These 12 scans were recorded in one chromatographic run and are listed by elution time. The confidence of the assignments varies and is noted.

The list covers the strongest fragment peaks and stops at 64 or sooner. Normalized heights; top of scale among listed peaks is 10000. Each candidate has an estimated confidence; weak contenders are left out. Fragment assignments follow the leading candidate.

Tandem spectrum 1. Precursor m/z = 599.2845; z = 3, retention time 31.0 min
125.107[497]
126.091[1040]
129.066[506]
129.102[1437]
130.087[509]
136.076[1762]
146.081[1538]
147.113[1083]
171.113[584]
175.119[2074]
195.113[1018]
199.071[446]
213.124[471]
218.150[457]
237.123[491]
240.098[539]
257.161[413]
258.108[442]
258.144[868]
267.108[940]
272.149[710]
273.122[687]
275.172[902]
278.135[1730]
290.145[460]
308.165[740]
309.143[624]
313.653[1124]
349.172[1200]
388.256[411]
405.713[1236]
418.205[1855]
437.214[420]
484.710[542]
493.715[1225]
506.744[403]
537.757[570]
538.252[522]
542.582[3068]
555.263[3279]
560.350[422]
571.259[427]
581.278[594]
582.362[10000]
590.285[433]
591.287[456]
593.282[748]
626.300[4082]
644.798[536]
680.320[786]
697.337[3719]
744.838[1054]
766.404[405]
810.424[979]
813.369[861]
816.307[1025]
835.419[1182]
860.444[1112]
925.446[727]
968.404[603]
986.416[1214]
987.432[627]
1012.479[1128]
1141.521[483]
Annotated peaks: 175.119 = y1 +R | 290.145 = y2 +D | 418.205 = y3 +Q | 555.263 = y4 +H | 278.135 = y4(2+) | 626.300 = y5 +A | 313.653 = y5(2+) | 697.337 = y6 +A | 349.172 = y6(2+) | 810.424 = y7 +L | 405.713 = y7(2+) | 925.446 = y8 +D | 1012.479 = y9 +S | 506.744 = y9(2+) | 1141.521 = y10 +E | 571.259 = y10(2+) | 644.798 = y11(2+) +F | 680.320 = y12(2+) +A | 744.838 = y13(2+) +E | 813.369 = y14(2+) +H | 542.582 = y14(3+) | 171.113 = b1 +[Acetyl]-K | 437.214 = b3 +HE | 986.416 = b8 | 493.715 = b8(2+) | 273.122 = y2-NH3 | 968.404 = b8-H2O | 484.710 = b8-H2O(2+) | 593.282 = precursor-H2O(3+) | 267.108 = internal HE
Best match: [Acetyl]-KHEAFESDLAAHQDR [strong]
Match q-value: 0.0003
Order taken from the database: none

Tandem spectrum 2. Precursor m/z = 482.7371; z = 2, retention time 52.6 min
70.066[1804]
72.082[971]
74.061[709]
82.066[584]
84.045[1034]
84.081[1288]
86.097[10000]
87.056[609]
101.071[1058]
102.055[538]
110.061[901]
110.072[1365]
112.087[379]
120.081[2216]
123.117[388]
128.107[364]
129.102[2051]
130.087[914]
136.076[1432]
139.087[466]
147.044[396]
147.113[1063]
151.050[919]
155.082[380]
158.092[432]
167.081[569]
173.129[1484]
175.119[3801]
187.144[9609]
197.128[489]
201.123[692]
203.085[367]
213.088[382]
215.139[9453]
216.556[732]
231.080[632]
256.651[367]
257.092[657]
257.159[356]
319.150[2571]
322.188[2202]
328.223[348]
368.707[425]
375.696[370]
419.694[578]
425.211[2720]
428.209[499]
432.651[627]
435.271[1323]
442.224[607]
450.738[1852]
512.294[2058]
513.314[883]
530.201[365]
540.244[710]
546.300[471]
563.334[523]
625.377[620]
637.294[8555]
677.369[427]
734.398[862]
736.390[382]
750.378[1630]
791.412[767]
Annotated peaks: 175.119 = y1 +R | 322.188 = y2 +F | 435.271 = y3 +L | 563.334 = y4 +Q | 677.369 = y5 +N | 734.398 = y6 +G | 791.412 = y7 +G | 231.080 = b2 +[Delta:H(2)C(2)]-M[Oxidation]G | 530.201 = b5 +GNQ | 158.092 = y1-NH3 | 546.300 = y4-NH3 | 167.081 = b2-CH4SO | 203.085 = a2 | 450.738 = precursor-CH4SO(2+) | 84.045 = immonium Q-NH3 | 86.097 = immonium L/I | 87.056 = immonium N | 101.071 = immonium Q | 112.087 = immonium R-NH3 | 120.081 = immonium F
Best match: [Delta:H(2)C(2)]-M[Oxidation]GGNQLFR [strong]
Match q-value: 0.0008
From protein: N-acetylgalactosaminyltransferase 7 (Galnt7, Q80VA0)
Order taken from the database: none

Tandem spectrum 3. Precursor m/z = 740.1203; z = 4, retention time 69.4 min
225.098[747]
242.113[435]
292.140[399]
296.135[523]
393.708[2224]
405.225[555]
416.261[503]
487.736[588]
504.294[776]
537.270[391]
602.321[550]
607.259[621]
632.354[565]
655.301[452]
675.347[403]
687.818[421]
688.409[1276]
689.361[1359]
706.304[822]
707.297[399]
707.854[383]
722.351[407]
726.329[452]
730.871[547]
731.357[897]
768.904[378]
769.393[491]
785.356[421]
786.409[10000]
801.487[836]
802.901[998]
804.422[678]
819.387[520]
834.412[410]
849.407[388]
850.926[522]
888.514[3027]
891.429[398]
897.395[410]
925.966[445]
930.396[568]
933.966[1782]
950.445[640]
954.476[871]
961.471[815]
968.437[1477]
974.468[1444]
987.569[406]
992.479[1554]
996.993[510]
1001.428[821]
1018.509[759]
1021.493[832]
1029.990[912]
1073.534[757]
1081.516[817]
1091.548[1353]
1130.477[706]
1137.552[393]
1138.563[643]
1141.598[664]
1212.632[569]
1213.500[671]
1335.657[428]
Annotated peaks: 416.261 = y3 +QIR | 602.321 = y5 +AD | 689.361 = y6 +S | 786.409 = y7 +P | 393.708 = y7(2+) | 1141.598 = y11 | 1212.632 = y12 +A | 675.347 = y13(2+) +H | 933.966 = y17(2+) | 292.140 = b3 +GPH | 405.225 = b4 +L | 504.294 = b5 +V | 632.354 = b6 +Q | 834.412 = b8 +SD | 891.429 = b9 +G | 992.479 = b10 +T | 1091.548 = b11 +V | 1335.657 = b13 +PF | 1029.990 = b20(2+) | 769.393 = y7-NH3 | 802.901 = y15-H2O(2+) | 974.468 = b10-H2O | 487.736 = b10-H2O(2+) | 1073.534 = b11-H2O | 537.270 = b11-H2O(2+) | 1021.493 = b20-NH3(2+) | 655.301 = internal PFW[Oxidation]AH
Best match: GPHLVQSDGTVPFW[Oxidation]AHAGNAIPSADQIR [moderate]

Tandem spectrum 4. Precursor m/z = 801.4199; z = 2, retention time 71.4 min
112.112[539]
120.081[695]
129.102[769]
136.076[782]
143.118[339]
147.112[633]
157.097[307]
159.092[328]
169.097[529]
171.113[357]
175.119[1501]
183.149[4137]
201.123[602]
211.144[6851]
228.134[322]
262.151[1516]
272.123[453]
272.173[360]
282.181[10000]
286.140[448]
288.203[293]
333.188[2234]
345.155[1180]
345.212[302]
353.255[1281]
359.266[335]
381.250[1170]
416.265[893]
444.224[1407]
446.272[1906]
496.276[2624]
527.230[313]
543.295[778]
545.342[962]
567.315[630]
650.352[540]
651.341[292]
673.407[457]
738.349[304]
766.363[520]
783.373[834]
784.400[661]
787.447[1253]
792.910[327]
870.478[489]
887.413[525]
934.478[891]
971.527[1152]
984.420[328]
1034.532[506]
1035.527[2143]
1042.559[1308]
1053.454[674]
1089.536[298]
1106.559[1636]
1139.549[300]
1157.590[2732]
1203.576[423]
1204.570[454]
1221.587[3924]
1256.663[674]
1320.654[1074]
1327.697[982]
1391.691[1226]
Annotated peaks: 175.119 = y1 +R | 262.151 = y2 +S | 333.188 = y3 +A | 446.272 = y4 +L | 545.342 = y5 +V | 787.447 = y7 +NQ | 934.478 = y8 +M[Oxidation] | 1035.527 = y9 +T | 1106.559 = y10 +A | 1221.587 = y11 +D | 1320.654 = y12 +V | 1391.691 = y13 +A | 211.144 = b2 +[Delta:H(2)C(2)]-LA | 282.181 = b3 +A | 381.250 = b4 +V | 496.276 = b5 +D | 567.315 = b6 +A | 870.478 = y8-CH4SO | 971.527 = y9-CH4SO | 1042.559 = y10-CH4SO | 1089.536 = y10-NH3 | 1157.590 = y11-CH4SO | 1203.576 = y11-H2O | 1204.570 = y11-NH3 | 1256.663 = y12-CH4SO | 1327.697 = y13-CH4SO | 650.352 = b7-H2O | 1139.549 = b11-NH3 | 112.112 = a1 | 183.149 = a2 | 353.255 = a4 | 792.910 = precursor-NH3(2+) | 143.118 = internal AV-CO | 171.113 = internal AV | 228.134 = internal QV | 286.140 = internal AVD
Best match: [Delta:H(2)C(2)]-LAAVDATM[Oxidation]NQVLASR [strong]
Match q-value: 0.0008
From protein: Protein disulfide-isomerase A6 (Pdia6, Q3TML0)
Order taken from the database: L1-A2, N9-Q10

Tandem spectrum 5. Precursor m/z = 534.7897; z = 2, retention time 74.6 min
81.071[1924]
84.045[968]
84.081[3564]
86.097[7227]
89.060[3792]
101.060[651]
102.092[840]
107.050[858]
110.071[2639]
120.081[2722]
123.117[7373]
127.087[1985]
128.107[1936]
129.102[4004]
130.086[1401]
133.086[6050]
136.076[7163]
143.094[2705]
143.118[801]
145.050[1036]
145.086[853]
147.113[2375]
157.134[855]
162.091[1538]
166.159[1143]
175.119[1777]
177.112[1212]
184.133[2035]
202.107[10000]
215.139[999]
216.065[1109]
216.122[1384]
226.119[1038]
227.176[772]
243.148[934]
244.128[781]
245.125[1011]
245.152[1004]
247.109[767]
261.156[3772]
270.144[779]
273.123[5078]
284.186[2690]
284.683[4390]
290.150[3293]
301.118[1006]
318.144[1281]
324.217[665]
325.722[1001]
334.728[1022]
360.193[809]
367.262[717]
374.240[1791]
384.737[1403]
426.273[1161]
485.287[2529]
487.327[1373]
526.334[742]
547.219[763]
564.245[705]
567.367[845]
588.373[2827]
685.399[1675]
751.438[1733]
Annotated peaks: 147.113 = y1 +K | 261.156 = y2 +N | 374.240 = y3 +L | 487.327 = y4 +L | 588.373 = y5 +T | 751.438 = y6 +Y | 318.144 = b2 +[Delta:H(2)C(2)]-QY | 129.102 = y1-H2O | 130.086 = y1-NH3 | 243.148 = y2-H2O | 244.128 = y2-NH3 | 301.118 = b2-NH3 | 564.245 = b4-H2O | 127.087 = a1 | 290.150 = a2 | 84.045 = immonium Q-NH3 | 84.081 = immonium K-NH3 | 86.097 = immonium L/I | 136.076 = immonium Y
Best match: [Delta:H(2)C(2)]-QYYTLLNK [moderate]

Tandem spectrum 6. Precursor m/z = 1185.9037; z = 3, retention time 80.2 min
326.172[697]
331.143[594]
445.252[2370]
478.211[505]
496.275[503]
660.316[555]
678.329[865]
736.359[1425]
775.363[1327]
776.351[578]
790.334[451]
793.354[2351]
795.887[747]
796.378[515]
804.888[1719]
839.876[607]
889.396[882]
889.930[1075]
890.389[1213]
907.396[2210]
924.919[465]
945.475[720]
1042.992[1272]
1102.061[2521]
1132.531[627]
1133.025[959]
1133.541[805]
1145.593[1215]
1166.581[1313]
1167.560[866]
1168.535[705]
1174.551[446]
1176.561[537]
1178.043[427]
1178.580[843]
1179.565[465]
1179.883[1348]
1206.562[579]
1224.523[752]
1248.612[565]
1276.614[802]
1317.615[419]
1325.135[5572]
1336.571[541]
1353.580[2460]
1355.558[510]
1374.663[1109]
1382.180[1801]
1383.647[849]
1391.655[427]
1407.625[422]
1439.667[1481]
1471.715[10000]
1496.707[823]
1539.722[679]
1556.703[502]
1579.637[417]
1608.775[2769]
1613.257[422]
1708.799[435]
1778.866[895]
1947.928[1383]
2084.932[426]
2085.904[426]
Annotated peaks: 445.252 = y4 | 775.363 = y8 | 945.475 = y10 +AV | 1145.593 = y12 +TV | 1317.615 = y14 +GD | 1374.663 = y15 +G | 1471.715 = y16 +P | 736.359 = y16(2+) | 1608.775 = y17 +H | 804.888 = y17(2+) | 1778.866 = y19 +AV | 889.930 = y19(2+) | 1102.061 = y23(2+) | 1166.581 = y24(2+) +E | 1276.614 = y26(2+) +GY | 1325.135 = y27(2+) +P | 1382.180 = y28(2+) +N | 1439.667 = y29(2+) +D | 1539.722 = y31(2+) +SI | 1613.257 = y32(2+) +F | 331.143 = b2 +[Acetyl]-KC[Carbamidomethyl] | 478.211 = b3 +F | 678.329 = b5 +SI | 793.354 = b6 +D | 907.396 = b7 +N | 1224.523 = b10 +PGY | 1353.580 = b11 +E | 790.334 = b13(2+) +PE | 839.876 = b14(2+) +V | 889.396 = b15(2+) +V | 924.919 = b16(2+) +A | 1947.928 = b17 +V | 1042.992 = b18(2+) +H | 795.887 = y17-H2O(2+) | 796.378 = y17-NH3(2+) | 660.316 = b5-H2O | 890.389 = b7-NH3 | 1336.571 = b11-NH3 | 1179.883 = precursor-H2O(3+) | 326.172 = internal PEV | 496.275 = internal PEVVA
Best match: [Acetyl]-KC[Carbamidomethyl]FSIDNPGYEPEVVAVHPGGDTVAVGGTDGNVR [strong]
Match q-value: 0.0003
From protein: WD repeat-containing protein 1 (Wdr1, O88342)
Order taken from the database: K1-C2, S4-I5, G9-Y10, P12-E13, G21-D22, T23-V24, A25-V26, G27-D30, G31-R34

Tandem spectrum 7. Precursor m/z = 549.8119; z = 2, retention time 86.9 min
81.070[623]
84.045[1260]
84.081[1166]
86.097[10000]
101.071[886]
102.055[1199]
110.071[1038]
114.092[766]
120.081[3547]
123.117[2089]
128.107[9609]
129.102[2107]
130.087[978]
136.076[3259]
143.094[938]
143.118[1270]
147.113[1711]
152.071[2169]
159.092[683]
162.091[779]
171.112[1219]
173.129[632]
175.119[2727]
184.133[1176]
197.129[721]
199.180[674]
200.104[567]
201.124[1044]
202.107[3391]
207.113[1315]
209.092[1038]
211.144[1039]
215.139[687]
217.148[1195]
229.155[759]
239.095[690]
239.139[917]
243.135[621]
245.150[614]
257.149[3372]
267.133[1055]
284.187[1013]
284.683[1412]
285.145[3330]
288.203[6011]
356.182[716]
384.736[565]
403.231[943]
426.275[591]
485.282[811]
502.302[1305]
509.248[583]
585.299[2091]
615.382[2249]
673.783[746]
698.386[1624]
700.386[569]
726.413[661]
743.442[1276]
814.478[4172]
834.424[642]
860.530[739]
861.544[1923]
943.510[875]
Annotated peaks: 175.119 = y1 +R | 288.203 = y2 +L | 403.231 = y3 +D | 502.302 = y4 +V | 615.382 = y5 +L | 743.442 = y6 +Q | 814.478 = y7 +A | 285.145 = b2 +[Acetyl]-LE | 356.182 = b3 +A | 726.413 = y6-NH3 | 267.133 = b2-H2O | 128.107 = a1 | 257.149 = a2 | 200.104 = internal AQ | 84.045 = immonium E-H2O | 86.097 = immonium L/I | 101.071 = immonium Q | 102.055 = immonium E
Best match: [Acetyl]-LEAQLVDLR [strong]
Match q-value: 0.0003
From protein: Golgi-associated PDZ and coiled-coil motif-containing protein (Gopc, Q8BH60)
Order taken from the database: L1-E2

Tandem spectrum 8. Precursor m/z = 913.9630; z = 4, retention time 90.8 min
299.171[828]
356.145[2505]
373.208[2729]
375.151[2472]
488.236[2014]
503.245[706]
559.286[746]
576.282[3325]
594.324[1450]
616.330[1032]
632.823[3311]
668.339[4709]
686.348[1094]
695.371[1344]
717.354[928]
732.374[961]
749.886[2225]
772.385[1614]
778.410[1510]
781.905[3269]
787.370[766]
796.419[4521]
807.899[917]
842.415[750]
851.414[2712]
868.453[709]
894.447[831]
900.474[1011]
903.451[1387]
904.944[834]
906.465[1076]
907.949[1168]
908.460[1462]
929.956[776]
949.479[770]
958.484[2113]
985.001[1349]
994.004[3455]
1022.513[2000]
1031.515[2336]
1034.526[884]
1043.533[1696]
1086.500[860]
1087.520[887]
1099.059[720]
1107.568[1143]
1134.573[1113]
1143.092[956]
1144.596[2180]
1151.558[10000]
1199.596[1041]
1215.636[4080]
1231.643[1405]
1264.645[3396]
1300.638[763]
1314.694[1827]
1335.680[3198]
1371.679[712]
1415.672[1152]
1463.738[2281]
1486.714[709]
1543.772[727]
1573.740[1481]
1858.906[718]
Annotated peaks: none made
Best match: unidentified

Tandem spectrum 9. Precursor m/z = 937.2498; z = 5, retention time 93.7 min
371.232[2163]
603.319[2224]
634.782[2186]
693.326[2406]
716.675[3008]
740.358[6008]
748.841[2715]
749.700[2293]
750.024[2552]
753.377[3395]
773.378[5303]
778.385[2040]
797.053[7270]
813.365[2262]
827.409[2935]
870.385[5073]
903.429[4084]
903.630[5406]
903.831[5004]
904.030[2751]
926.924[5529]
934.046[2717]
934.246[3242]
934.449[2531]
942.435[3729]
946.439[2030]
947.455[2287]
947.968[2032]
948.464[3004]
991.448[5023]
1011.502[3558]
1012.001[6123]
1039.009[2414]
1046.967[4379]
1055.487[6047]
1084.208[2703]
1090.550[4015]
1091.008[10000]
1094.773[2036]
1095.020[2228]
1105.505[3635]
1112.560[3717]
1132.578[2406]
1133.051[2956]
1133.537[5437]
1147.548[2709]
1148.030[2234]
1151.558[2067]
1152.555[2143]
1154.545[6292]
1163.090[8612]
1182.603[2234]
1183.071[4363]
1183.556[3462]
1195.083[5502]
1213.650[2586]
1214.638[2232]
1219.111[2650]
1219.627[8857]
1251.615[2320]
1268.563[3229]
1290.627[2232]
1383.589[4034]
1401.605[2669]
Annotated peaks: none made
Best match: unassigned

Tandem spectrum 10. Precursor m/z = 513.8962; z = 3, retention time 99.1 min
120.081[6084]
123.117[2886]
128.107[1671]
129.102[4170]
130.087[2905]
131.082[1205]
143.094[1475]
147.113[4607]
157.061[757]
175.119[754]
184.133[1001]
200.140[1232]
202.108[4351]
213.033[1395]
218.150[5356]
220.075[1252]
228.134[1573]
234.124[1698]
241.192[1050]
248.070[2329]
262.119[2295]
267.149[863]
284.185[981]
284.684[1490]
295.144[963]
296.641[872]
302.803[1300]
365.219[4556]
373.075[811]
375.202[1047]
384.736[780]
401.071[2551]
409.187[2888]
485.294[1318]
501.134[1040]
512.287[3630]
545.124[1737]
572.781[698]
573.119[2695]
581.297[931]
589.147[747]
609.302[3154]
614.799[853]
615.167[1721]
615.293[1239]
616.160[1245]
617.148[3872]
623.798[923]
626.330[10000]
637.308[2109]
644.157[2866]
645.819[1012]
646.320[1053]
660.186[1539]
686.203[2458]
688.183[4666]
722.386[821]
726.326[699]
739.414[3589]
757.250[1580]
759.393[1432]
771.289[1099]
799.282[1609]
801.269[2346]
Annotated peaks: 147.113 = y1 +K | 218.150 = y2 +A | 365.219 = y3 +F | 512.287 = y4 +F | 626.330 = y5 +N | 739.414 = y6 +I | 248.070 = b2 +SC[Carbamidomethyl] | 401.071 = b3 +E[Cation:Al] | 617.148 = b5 +TD | 688.183 = b6 +A | 801.269 = b7 +L | 129.102 = y1-H2O | 130.087 = y1-NH3 | 200.140 = y2-H2O | 609.302 = y5-NH3 | 722.386 = y6-NH3 | 220.075 = a2 | 373.075 = a3 | 589.147 = a5 | 660.186 = a6 | 228.134 = internal IN | 234.124 = internal NF-CO | 262.119 = internal NF | 267.149 = internal FF-CO | 295.144 = internal FF | 375.202 = internal INF | 409.187 = internal NFF | 120.081 = immonium F
Best match: SC[Carbamidomethyl]ETDALINFFAK + an aluminium ion in place of three protons (+23.958 Da) (site open) [strong]
From protein: SEC24 homolog D, COPII coat complex component (Sec24d, Q6NXL1)

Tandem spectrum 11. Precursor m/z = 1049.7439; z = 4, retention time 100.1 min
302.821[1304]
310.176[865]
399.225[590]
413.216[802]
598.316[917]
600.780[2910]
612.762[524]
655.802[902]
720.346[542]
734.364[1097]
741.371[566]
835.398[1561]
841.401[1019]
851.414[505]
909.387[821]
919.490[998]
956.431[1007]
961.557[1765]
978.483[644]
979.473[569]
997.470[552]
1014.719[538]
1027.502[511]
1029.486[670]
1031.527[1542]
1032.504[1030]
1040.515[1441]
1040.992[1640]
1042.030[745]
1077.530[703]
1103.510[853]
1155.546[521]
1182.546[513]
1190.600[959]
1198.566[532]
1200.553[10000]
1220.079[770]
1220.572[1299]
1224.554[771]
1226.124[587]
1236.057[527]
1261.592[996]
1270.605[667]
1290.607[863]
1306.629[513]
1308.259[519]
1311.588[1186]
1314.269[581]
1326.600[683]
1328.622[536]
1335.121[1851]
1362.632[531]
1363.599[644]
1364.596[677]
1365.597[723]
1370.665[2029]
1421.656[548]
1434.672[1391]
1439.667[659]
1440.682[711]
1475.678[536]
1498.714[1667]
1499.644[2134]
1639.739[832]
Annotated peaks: 413.216 = y3 +HEK | 841.401 = y7 | 956.431 = y8 +D | 1103.510 = y9 +F | 1200.553 = y10 +P | 600.780 = y10(2+) | 1328.622 = y11 +Q | 399.225 = b4 | 598.316 = b6 +QA | 919.490 = b9 +LAH | 1155.546 = b20(2+) | 1220.079 = b21(2+) +E | 1270.605 = b22(2+) +T | 1335.121 = b23(2+) +E | 1370.665 = b24(2+) +A | 1434.672 = b25(2+) +Q | 1498.714 = b26(2+) +Q | 1182.546 = y10-H2O | 1311.588 = y11-NH3 | 655.802 = y11-H2O(2+) | 1439.667 = y12-NH3 | 1639.739 = y14-NH3 | 310.176 = b3-H2O | 1261.592 = b22-H2O(2+) | 1326.600 = b23-NH3(2+) | 1220.572 = b21(2+) 13C | 1440.682 = y12-NH3 13C
Best match: [Acetyl]-LTAAQALAHPFFEPFRDPEEETEAQQPFDDALEHEK [very weak]

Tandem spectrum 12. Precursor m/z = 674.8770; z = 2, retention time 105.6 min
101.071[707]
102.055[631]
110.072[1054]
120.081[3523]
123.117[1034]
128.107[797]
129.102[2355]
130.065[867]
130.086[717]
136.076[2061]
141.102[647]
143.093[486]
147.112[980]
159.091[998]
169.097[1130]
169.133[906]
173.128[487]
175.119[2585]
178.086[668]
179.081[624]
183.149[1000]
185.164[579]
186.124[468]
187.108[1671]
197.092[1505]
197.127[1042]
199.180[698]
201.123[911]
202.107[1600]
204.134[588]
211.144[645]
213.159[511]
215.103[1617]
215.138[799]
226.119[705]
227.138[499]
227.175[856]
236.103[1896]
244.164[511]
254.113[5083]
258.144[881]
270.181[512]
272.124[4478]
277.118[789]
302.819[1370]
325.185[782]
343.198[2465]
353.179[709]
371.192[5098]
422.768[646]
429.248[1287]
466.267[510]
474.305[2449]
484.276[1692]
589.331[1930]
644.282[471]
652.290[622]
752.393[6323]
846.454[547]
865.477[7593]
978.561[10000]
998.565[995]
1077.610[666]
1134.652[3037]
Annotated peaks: 175.119 = y1 +R | 474.305 = y4 +LVS | 589.331 = y5 +D | 752.393 = y6 +Y | 865.477 = y7 +L | 978.561 = y8 +L | 1134.652 = y10 +GV | 215.103 = b2 +[Acetyl]-AT | 272.124 = b3 +G | 371.192 = b4 +V | 484.276 = b5 +L | 197.092 = b2-H2O | 254.113 = b3-H2O | 353.179 = b4-H2O | 466.267 = b5-H2O | 187.108 = a2 | 343.198 = a4 | 185.164 = internal VL-CO | 199.180 = internal LL-CO | 213.159 = internal VL | 227.175 = internal LL | 258.144 = internal TGV | 270.181 = internal GVL | 136.076 = immonium Y
Best match: [Acetyl]-ATGVLLYDLVSR [moderate]

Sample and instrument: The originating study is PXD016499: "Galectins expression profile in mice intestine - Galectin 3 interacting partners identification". Derived from Mus musculus. Enzyme: trypsin. Note that fragmentation was by HCD.